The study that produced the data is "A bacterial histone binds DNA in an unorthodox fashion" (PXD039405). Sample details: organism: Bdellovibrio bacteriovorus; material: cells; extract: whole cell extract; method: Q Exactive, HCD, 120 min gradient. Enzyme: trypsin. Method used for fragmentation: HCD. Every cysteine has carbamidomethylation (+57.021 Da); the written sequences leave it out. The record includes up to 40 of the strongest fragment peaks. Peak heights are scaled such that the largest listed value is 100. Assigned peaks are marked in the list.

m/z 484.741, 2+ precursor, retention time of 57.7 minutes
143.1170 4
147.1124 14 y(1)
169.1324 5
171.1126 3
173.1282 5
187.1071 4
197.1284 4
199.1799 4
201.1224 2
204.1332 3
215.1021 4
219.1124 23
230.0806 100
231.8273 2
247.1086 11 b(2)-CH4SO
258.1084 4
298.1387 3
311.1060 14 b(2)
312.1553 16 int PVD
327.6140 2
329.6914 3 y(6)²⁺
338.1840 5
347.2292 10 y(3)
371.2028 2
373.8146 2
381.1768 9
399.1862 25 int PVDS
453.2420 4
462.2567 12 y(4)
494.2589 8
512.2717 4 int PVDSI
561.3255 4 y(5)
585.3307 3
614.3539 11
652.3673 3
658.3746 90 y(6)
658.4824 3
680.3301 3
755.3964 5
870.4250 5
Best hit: YM[+15.9949]PVDSIK (confidence 0.99)
Calculated monoisotopic mass: 967.4685 Da
Bonds covered: 5 of 7
Species: Bdellovibrio bacteriovorus